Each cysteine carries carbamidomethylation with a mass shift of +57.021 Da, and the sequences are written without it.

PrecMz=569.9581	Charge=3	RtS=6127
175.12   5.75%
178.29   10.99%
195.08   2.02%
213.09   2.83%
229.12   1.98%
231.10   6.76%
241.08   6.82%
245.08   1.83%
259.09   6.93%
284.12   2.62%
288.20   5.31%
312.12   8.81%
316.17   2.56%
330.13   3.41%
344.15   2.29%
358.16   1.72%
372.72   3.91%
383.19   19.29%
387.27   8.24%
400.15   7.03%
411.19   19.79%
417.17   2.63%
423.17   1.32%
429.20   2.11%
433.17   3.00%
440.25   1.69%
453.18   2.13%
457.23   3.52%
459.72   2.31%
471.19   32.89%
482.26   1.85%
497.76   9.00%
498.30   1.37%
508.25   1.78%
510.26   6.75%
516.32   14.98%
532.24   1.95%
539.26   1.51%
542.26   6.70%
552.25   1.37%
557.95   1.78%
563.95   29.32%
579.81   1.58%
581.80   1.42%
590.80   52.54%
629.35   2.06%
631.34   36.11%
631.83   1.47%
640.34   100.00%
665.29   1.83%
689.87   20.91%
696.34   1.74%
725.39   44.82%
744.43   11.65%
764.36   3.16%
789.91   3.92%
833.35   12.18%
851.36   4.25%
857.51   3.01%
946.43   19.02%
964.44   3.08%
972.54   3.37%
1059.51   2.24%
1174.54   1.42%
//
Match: EEAVVWDILDEVIR with a sodium ion in place of a proton (+21.982 Da); the site is not settled
Reliability: 0.90
Neutral mass: 1706.852 Da
Peaks accounted for: y1 175.12; y2 288.20; y3 387.27; y4 516.32; y5 631.34; y5(2+) 316.17; y6 744.43; y6(2+) 372.72; y7 857.51; y8(2+) 497.76; y9(2+) 590.80; y10(2+) 640.34; y11(2+) 689.87; y12(2+) 725.39; y13(2+) 789.91; b2 259.09; b3 330.13; b4 429.20; b7 851.36; b8 964.44; y4-18 498.30; y9-18(2+) 581.80; b2-18 241.08; b3-18 312.12; b4-18 411.19; b5-18 510.26; b6-18 696.34; b7-18 833.35; b8-18 946.43; b9-18 1059.51; b10-18 1174.54; a2 231.10; precursor-18(3+) 563.95; internal LD 229.12; internal DE 245.08; internal DEV 344.15; internal LDE 358.16; internal VWD[Cation:Na] 423.17; internal LDEV 457.23

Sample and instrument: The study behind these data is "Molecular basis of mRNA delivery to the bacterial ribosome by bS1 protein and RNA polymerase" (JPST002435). Sample species: Escherichia coli. Recorded for this sample: fraction: peptide SEC fraction 10. Digestion of the proteins employed trypsin. Measured on Orbitrap Fusion Lumos (HCD).